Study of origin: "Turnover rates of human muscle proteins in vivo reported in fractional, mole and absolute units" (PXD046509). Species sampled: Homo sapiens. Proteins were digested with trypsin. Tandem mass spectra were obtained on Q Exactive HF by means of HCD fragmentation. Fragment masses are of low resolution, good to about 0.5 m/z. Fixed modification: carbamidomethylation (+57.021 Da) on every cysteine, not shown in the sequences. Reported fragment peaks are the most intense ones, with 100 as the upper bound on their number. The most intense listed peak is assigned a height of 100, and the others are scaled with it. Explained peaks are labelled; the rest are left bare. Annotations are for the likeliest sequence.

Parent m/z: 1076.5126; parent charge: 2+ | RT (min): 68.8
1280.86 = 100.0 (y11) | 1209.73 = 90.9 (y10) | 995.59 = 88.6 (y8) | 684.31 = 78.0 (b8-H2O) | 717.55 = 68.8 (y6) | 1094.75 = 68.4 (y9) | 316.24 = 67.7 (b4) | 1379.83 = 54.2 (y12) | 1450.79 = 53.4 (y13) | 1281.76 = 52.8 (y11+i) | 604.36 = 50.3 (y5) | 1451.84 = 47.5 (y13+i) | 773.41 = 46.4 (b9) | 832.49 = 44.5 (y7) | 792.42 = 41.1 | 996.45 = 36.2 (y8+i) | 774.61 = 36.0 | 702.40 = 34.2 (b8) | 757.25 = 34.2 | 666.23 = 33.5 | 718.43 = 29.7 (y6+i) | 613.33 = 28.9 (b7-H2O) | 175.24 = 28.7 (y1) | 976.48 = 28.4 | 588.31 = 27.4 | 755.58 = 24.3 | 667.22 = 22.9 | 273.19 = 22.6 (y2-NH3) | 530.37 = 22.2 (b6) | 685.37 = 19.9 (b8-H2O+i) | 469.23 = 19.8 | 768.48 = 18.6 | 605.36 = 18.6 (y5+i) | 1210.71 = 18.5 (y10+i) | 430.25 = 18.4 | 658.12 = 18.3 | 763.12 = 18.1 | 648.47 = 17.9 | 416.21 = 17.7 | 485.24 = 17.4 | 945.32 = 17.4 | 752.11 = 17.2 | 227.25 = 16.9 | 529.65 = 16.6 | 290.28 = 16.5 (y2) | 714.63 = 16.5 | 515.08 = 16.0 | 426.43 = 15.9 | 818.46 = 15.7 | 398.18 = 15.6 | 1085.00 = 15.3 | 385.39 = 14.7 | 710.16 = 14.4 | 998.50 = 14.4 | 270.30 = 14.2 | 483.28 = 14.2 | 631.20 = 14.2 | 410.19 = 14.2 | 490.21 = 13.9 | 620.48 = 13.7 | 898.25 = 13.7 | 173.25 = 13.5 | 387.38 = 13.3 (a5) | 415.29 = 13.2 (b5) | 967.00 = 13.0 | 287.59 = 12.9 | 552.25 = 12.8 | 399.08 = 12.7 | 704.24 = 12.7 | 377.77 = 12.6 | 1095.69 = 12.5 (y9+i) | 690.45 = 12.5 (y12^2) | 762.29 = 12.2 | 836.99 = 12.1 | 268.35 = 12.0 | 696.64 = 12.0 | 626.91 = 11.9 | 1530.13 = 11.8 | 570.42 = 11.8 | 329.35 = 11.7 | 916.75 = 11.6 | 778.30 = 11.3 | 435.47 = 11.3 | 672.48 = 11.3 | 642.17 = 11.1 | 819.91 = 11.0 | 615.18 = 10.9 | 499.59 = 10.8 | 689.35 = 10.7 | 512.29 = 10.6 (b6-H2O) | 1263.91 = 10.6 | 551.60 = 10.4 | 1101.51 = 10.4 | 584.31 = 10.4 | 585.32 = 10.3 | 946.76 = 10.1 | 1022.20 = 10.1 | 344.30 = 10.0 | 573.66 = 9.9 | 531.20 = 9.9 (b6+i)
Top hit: (+43.01)-GTGGVDTAAVADVYDISNIDR (prob. 0.40) / something unlisted (prob. 0.60)
Observed mass: 2151.011 Da